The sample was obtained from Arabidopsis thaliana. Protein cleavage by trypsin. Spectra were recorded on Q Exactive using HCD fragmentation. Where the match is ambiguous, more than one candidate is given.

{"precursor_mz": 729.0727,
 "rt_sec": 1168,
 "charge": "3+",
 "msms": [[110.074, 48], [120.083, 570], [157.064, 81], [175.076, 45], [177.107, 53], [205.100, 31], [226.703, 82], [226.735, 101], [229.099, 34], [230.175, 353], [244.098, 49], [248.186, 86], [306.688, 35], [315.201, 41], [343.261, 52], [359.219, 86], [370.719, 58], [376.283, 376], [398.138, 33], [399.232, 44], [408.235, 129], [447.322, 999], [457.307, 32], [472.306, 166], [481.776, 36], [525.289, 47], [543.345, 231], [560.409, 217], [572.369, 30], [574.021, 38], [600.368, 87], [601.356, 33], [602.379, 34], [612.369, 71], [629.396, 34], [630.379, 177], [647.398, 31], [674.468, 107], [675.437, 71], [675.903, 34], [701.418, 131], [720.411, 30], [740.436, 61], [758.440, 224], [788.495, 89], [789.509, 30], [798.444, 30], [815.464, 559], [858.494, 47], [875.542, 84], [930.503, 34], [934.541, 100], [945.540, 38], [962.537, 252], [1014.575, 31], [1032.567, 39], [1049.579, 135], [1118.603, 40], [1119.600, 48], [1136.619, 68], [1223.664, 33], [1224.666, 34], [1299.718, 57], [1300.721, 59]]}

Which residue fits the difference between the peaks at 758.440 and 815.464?
The residue matching the gap of 57.024 is glycine (G), residue mass 57.021.

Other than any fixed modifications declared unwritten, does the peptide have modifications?
Yes, the following: a TMT 6/10/11-plex tag on the N-terminus and a TMT 6/10/11-plex tag on K17.

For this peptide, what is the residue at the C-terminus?
That is lysine (K).

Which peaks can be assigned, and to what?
[(120.083, "F immonium"), (157.064, "SS-18 internal"), (175.076, "SS internal"), (177.107, "GF-28 internal"), (205.100, "GF internal"), (229.099, "NN internal"), (230.175, "tag ion"), (359.219, "b1"), (376.283, "y1"), (447.322, "y2"), (472.306, "b2"), (543.345, "b3"), (560.409, "y3"), (602.379, "a4"), (612.369, "b4-18"), (630.379, "b4"), (740.436, "b5-18"), (758.440, "b5"), (788.495, "y5"), (789.509, "y5 13C"), (798.444, "b6-17"), (815.464, "b6"), (858.494, "y6-17"), (875.542, "y6"), (934.541, "a7"), (945.540, "y7-17"), (962.537, "b7"), (1032.567, "y8-17"), (1049.579, "b8"), (1118.603, "b9-18"), (1119.600, "y9-17"), (1136.619, "b9"), (1223.664, "y10"), (1224.666, "y10 13C")]

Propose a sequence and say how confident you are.
[TMT6plex]-ELASQGFSSSSSNNIAK[TMT6plex]
Estimated confidence: confident, 99%